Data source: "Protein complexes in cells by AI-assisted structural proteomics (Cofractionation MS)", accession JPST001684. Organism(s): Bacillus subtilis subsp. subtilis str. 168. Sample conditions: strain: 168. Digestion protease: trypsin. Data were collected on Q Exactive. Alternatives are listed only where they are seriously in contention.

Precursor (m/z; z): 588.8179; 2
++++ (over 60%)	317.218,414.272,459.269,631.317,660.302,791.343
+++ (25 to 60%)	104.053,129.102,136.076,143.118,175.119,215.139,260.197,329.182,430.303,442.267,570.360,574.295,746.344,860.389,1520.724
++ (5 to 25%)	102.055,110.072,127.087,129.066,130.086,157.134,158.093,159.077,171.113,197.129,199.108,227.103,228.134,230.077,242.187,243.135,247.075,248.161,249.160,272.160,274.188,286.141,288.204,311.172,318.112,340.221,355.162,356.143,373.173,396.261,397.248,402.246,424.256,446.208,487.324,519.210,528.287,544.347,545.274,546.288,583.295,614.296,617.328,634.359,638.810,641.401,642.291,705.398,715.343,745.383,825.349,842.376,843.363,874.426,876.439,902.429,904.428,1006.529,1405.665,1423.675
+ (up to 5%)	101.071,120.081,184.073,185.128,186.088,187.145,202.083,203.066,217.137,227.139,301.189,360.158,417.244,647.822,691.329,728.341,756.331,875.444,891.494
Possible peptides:
1) VADSVALM(ox)NLK, 90%
Mods: oxidation on M8 | Molecular formula: C50H89N13O17S | Error: -0.6 ppm | Bonds covered: 6 of 10 | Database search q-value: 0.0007 | Taxon: Bacillus subtilis | Observed mass: 1175.621 Da | Order not shown by the fragments: V1-A2, L7-N9, L10-K11
Fragment assignments: 129.10 -> y1-18 | 143.12 -> a2 | 570.36 -> y5-64 | 260.20 -> y2 | 104.05 -> imm(M) | 171.11 -> b2 | 705.40 -> y6 | 1006.53 -> y9 | 617.33 -> y5-17 | 355.16 -> b4-18 | 130.09 -> y1-17 | 641.40 -> y6-64 | 242.19 -> y2-18 | 373.17 -> b4 | 634.36 -> y5 | 286.14 -> b3 | 891.49 -> y8